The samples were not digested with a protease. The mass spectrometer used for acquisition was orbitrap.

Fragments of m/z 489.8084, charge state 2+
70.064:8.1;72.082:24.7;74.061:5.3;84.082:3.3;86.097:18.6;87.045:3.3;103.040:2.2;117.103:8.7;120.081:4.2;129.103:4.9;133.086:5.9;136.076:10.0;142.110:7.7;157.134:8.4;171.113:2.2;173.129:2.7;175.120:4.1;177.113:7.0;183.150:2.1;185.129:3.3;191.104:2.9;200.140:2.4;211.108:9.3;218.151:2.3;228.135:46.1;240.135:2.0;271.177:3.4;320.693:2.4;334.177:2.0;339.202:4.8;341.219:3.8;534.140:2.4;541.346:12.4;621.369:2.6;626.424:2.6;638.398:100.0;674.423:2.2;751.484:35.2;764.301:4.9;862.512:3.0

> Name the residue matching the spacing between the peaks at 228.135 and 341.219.
The step is 113.084; leucine or isoleucine (L/I) has residue mass 113.084 and matches it.

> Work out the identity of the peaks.
175.120 [y1], 541.346 [y5], 271.177 [y5++], 638.398 [y6], 751.484 [y7], 228.135 [b2], 341.219 [b3], 621.369 [y6-NH3], 862.512 [y8-NH3], 211.108 [b2-NH3], 200.140 [a2], 171.113 [VA internal], 339.202 [QLP internal], 70.064 [P immonium], 72.082 [V immonium], 86.097 [L/I immonium]

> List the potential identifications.
VQLPPVAVR (probable)

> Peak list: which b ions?
b2 and b3.

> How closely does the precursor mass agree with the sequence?
Calculation gives m/z 489.8084, hence an error of 0.0 ppm.